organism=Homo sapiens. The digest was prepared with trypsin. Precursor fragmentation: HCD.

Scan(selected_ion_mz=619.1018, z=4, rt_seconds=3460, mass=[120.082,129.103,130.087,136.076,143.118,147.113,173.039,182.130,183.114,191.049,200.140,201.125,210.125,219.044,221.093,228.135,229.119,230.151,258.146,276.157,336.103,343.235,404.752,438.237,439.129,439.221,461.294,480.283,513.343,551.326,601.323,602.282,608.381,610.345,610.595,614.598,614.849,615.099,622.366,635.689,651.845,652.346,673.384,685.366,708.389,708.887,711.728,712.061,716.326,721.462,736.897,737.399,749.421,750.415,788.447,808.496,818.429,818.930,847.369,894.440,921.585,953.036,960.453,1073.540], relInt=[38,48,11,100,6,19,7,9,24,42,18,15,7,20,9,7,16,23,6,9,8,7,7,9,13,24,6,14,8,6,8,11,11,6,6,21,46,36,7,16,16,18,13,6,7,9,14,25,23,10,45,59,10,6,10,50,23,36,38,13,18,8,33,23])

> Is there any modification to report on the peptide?
Negative.

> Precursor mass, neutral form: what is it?
Taking the proton mass 1.00728 off the m/z and then multiplying by 4 gives 2472.378 Da.

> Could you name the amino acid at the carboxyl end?
Residue: lysine (K).

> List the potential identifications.
QVIDLGSGKGYLSSFLSLKYGLK, probability 99%

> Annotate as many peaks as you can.
- Imm-F, 120.082
- y1-18, 129.103
- y1-17, 130.087
- Imm-Y, 136.076
- y1, 147.113
- internal LS-18, 183.114
- a2, 200.140
- internal LS, 201.125
- b2-18, 210.125
- internal GY, 221.093
- b2, 228.135
- internal ID, 229.119
- internal LGS, 258.146
- y7(2+), 404.752
- b4-18, 438.237
- b4-17, 439.221
- y8(2+), 461.294
- y4, 480.283
- b5-18, 551.326
- y5, 608.381
- p-18(4+), 614.598
- p-17(4+), 614.849
- p-17(4+)+i, 615.099
- y18(3+), 635.689
- y19(3+), 673.384
- y20(3+), 711.728
- y20(3+)+i, 712.061
- y6, 721.462
- y21(3+), 749.421
- y14(2+), 788.447
- y7, 808.496
- y8, 921.585
- y18(2+), 953.036